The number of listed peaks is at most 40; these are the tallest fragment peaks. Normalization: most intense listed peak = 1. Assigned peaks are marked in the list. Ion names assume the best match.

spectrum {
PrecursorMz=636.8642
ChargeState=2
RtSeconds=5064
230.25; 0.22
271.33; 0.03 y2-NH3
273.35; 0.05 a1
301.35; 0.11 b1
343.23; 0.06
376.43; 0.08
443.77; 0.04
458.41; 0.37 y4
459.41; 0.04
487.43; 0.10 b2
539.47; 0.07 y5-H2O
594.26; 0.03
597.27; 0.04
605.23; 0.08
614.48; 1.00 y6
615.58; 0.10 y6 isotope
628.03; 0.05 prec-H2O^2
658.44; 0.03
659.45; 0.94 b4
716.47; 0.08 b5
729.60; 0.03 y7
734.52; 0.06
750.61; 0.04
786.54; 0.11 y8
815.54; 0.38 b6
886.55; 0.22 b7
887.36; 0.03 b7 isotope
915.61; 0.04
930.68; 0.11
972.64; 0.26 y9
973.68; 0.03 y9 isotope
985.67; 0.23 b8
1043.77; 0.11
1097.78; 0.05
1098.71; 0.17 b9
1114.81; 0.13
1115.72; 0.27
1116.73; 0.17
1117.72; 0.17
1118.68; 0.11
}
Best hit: [TMT6plex]-AWGDGVAVLR
Chance of being right: 99%
Next best: none found
Modifications: a TMT 6/10/11-plex tag on the N-terminus | Molecular formula: C55[13C]4H94N15[15N]O15 | Mass error: -4.0 ppm | Intensity explained: 70% | Backbone bonds with an ion: 9 of 9 | Protein match: Carnitine O-palmitoyltransferase 2, mitochondrial (Cpt2, P52825) | Organism: Mus musculus | Specificity: one end was not made by the enzyme | Order not shown by the fragments: none

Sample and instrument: The sample derives from Mus musculus. Experimental condition: strain: Diversity Outbred; material: heart; mixed in run: 10 mice of ages 6, 12 and 18 months, both sexes. Proteins were cut into peptides with trypsin. MS2 spectra: CID, acquired on Orbitrap Fusion. Fragment tolerance: 0.5 m/z.